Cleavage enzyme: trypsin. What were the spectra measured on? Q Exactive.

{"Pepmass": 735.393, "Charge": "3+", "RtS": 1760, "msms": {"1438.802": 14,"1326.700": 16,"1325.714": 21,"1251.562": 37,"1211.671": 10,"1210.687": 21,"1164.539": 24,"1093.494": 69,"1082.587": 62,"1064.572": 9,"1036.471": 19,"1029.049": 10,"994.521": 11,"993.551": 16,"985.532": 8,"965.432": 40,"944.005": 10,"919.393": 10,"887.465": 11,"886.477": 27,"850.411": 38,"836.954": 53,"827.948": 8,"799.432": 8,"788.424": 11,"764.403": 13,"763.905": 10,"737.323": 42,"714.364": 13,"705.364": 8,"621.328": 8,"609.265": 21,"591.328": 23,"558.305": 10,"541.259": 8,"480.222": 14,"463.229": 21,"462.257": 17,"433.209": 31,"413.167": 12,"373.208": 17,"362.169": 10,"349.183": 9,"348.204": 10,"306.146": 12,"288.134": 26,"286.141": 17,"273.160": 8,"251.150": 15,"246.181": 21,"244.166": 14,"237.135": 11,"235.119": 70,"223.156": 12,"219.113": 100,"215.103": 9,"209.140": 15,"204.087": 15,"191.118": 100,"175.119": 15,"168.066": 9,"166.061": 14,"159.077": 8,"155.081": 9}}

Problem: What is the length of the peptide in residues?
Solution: Number of residues: 20.

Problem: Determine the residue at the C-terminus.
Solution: Lysine (K).

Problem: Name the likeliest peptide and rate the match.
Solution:
#1 FAVDVPHIDKPVSSHLSEVK, probability 99%

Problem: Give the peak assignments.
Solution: 191.118 [a2], 215.103 [internal-VD], 219.113 [b2], 223.156 [internal-HI-CO], 235.119 [internal-PH], 246.181 [y2], 251.150 [internal-HI], 286.141 [internal-AVD], 348.204 [internal-PHI], 433.209 [b4], 462.257 [y4], 463.229 [internal-PHID], 558.305 [y5-NH3], 591.328 [internal-PHIDK], 788.424 [y14++], 799.432 [y7], 827.948 [y15-H2O++], 836.954 [y15++], 886.477 [y8], 944.005 [y17++], 985.532 [y9], 993.551 [y18++], 1029.049 [y19++], 1064.572 [y10-H2O], 1082.587 [y10], 1210.687 [y11], 1325.714 [y12], 1438.802 [y13]
Apparently also in the isolation window: AFSAGADIQEMSSR (2+, m/z 735.34): 175.119 [y1], 306.146 [b3], 349.183 [y3], 480.222 [y4], 609.265 [y5], 737.323 [y6], 850.411 [y7], 965.432 [y8], 1036.471 [y9], 1093.494 [y10], 1164.539 [y11], 1251.562 [y12]